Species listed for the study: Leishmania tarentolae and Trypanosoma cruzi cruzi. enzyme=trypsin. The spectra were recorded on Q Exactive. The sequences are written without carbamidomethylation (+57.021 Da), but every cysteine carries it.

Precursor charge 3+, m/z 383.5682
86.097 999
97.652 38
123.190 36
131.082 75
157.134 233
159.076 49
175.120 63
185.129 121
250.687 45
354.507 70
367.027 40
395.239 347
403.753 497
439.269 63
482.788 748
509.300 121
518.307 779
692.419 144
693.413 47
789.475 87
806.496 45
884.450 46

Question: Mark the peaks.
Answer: y1 175.120; y7 806.496; y7++ 403.753; y9++ 482.788; y10++ 518.307; b2 185.129; b9++ 439.269; y6-NH3 692.419; y7-NH3 789.475; y7-NH3++ 395.239; y10-H2O++ 509.300; a2 157.134; internal-AS-CO 131.082; internal-AS 159.076; L/I immonium 86.097

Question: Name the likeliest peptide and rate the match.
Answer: IASAPPARIPR (high)

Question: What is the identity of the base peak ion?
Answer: That's L/I immonium at m/z 86.097, in other words the immonium ion of leucine or isoleucine.

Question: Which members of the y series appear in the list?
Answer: y1, y7, y9 and y10.

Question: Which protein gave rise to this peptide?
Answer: Treble clef zinc finger domain-containing protein (C3747_2g119, A0A2V2XL05, Trypanosoma cruzi), residues 243 to 253.

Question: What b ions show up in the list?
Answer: b2 and b9.